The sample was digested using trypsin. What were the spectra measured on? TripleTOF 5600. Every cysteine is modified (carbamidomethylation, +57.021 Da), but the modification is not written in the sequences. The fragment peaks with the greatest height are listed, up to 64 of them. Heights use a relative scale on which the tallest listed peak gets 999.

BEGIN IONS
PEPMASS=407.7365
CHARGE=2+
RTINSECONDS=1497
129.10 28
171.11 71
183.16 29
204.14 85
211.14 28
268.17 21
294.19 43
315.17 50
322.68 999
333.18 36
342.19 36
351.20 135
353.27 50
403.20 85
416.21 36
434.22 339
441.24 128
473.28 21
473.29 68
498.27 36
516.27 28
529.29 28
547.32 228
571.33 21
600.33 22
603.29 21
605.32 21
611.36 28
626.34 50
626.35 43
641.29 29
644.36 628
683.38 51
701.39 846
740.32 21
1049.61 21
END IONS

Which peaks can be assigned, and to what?
204.14 [y2 +GK]; 333.18 [y3 +E]; 434.22 [y4 +T]; 547.32 [y5 +L]; 644.36 [y6 +P]; 322.68 [y6++]; 701.39 [y7 +G]; 351.20 [y7++]; 171.11 [b2 +LG]; 315.17 [y3-H2O]; 416.21 [y4-H2O]; 626.35 [y6-H2O]; 683.38 [y7-H2O]; 342.19 [y7-H2O++]

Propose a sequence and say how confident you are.
LGPLTEGK - almost certain

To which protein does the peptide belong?
Laminin subunit alpha-1 (Lama1, P19137), residues 2615 to 2622.

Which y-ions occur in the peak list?
y2, y3, y4, y5, y6 and y7.

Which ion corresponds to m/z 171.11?
The identity of the m/z 171.11 peak is b2: the first 2 residues (LG), charge 1+.